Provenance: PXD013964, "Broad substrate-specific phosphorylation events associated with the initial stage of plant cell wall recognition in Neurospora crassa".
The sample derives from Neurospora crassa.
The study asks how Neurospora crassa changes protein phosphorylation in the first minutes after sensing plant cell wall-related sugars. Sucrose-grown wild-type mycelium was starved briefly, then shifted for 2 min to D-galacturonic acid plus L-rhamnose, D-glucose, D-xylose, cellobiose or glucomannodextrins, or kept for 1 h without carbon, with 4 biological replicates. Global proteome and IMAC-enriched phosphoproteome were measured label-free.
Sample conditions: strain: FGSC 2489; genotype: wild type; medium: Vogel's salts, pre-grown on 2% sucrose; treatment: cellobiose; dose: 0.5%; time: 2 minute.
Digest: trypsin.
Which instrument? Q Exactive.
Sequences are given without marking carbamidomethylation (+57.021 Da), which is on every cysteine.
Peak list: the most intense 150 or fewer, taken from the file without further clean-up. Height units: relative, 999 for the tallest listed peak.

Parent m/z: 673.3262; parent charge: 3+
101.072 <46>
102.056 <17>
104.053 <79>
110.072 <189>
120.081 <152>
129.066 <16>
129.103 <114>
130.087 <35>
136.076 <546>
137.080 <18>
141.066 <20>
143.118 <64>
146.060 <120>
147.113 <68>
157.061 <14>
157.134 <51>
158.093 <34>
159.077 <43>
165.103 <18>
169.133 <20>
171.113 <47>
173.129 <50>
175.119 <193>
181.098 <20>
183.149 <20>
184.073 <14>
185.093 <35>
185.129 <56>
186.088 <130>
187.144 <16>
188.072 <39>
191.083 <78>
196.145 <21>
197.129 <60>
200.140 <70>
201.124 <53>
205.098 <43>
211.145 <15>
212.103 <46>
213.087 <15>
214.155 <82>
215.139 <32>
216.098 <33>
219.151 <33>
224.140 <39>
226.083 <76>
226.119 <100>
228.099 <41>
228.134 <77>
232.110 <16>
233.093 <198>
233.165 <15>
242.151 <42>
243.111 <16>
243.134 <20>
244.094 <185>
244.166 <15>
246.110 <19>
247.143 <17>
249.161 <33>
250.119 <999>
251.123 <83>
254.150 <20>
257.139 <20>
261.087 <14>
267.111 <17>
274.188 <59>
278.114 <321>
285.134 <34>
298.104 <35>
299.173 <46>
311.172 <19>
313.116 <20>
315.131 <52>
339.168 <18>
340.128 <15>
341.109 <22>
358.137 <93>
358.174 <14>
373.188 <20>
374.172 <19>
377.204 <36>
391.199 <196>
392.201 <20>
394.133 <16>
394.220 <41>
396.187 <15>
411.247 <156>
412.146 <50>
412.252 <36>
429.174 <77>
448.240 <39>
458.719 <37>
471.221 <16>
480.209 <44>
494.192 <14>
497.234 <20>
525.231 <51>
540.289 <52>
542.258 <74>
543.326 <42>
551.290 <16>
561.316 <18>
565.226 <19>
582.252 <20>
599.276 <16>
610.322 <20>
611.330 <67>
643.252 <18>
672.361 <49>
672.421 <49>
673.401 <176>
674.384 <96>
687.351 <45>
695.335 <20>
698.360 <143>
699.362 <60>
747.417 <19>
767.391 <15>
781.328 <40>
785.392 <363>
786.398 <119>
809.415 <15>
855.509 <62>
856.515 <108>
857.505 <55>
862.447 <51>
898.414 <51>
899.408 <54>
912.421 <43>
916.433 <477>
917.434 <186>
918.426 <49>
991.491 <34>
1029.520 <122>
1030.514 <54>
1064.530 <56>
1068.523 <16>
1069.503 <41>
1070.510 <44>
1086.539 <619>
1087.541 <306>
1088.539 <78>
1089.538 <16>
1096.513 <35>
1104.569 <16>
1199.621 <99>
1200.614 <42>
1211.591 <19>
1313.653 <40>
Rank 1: NYIANENIGIMSSAEHVR (90%)
Chemical formula: C85H136N26O29S; Error: -5.9 ppm; Backbone bonds with an ion: 13 of 17; Taxon: Neurospora crassa
Annotation: 102.056: imm. E, 104.053: imm. M, 110.072: imm. H, 136.076: imm. Y, 137.080: imm. Y isotope, 141.066: internal-SA-18, 143.118: internal-IG-28, 157.134: internal-IA-28, 158.093: y1-17, 159.077: internal-SA, 171.113: internal-IG, 175.119: y1, 185.129: internal-IA, 186.088: internal-AN, 200.140: internal-NI-28, 216.098: internal-NE-28, 226.083: internal-NE-18, 228.099: internal-SSA-18, 228.134: internal-NI, 244.094: internal-NE, 246.110: internal-SSA, 250.119: a2, 251.123: a2 isotope, 261.087: b2-17, 267.111: internal-EH, 274.188: y2, 278.114: b2, 299.173: internal-IAN, 315.131: internal-ANE, 340.128: internal-NEN-18, 358.137: internal-NEN, 373.188: b3-18, 374.172: b3-17, 391.199: b3, 392.201: b3 isotope, 394.220: y3-17, 411.247: y3, 412.252: y3 isotope, 429.174: internal-ANEN, 458.719: y8(2+), 471.221: internal-NENI, 540.289: y4, 611.330: y5, 698.360: y6, 699.362: y6 isotope, 785.392: y7, 786.398: y7 isotope, 898.414: y8-18, 899.408: y8-17, 916.433: y8, 917.434: y8 isotope, 1029.520: y9, 1068.523: y10-18, 1069.503: y10-17, 1070.510: y10-17 isotope, 1086.539: y10, 1087.541: y10 isotope, 1088.539: y10 2nd isotope, 1089.538: y10 3rd isotope, 1199.621: y11, 1200.614: y11 isotope